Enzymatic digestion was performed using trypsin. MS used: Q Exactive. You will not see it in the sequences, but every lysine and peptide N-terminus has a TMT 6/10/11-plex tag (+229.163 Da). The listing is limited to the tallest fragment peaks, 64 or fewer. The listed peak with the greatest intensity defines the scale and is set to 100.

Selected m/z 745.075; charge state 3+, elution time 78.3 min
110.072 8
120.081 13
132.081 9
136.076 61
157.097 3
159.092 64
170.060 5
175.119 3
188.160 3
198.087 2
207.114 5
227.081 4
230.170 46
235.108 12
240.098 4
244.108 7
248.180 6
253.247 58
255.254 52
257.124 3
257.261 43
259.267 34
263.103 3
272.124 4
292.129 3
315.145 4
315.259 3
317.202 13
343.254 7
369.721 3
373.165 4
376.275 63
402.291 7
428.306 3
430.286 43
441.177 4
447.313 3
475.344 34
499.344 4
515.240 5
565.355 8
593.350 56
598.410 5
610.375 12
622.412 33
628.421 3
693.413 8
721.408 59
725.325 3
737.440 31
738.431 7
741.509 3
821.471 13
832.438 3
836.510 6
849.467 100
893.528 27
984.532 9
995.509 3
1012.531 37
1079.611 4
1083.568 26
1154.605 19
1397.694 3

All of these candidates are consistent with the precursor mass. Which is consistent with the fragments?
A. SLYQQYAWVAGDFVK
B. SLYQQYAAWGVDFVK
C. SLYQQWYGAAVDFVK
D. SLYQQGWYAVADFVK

Option: B; peptide: SLYQQYAAWGVDFVK. b and y ions matched to peaks: 11 for A, 16 for B, 11 for C and 9 for D.

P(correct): 0.99
Ions assigned:
y1: 376.28
y2: 475.34
y3: 622.41
y4: 737.44
y5: 836.51
y6: 893.53
y7: 1079.61
b1: 317.20
b2: 430.29
b3: 593.35
b4: 721.41
b5: 849.47
b6: 1012.53
b7: 1083.57
b8: 1154.61
b10: 1397.69
b5-NH3: 832.44
b6-NH3: 995.51
a2: 402.29
a3: 565.36
a4: 693.41
a5: 821.47
a6: 984.53
GV internal: 157.10
YA-CO internal: 207.11
YA internal: 235.11
WG internal: 244.11
QQ internal: 257.12
DF internal: 263.10
GVD internal: 272.12
YQ internal: 292.13
AWG internal: 315.15
immonium F: 120.08
immonium Y: 136.08
immonium W: 159.09
intact tag: 230.17